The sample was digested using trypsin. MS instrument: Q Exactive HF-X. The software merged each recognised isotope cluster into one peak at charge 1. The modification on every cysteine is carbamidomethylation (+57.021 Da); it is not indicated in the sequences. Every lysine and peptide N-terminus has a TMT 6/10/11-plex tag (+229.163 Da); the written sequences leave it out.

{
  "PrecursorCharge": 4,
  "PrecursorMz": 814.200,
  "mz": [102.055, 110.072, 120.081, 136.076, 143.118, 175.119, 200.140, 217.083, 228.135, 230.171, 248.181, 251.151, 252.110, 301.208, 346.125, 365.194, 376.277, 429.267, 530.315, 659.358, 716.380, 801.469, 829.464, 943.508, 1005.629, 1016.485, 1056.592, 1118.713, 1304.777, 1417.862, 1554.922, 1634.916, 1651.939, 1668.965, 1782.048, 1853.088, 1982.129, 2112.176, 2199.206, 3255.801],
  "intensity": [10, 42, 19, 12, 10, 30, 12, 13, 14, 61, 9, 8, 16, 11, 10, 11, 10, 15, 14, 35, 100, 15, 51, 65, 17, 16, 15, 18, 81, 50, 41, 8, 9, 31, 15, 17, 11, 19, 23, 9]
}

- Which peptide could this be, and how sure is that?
  #1 AQTEGINISEEALNHLGEIGTKTTLR	0.99

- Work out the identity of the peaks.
  716.38  b5
1304.78  y10
943.51  b7
230.17  whole tag
829.46  b6
1417.86  y11
110.07  immonium H
1554.92  y12
659.36  b4
1668.97  y13
175.12  y1
1118.71  y8
1853.09  y15
1005.63  y7
252.11  internal NH
1056.59  b8
801.47  a6
429.27  b2
1782.05  y14
530.32  b3
228.14  internal IN
217.08  internal SE
200.14  internal IN-CO
365.19  internal LNH
1982.13  y16
301.21  b1
102.06  immonium E
346.13  internal SEE
1651.94  y13-NH3
251.15  internal HL

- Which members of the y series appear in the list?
  y1, y7, y8, y10, y11, y12, y13, y14, y15 and y16.

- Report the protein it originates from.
  RuvB-like 1 (RUVBL1, Q9Y265), residues 379 to 404.

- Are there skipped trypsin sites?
  Yes: after K22 (1 in all).

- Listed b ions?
  b1, b2, b3, b4, b5, b6, b7 and b8.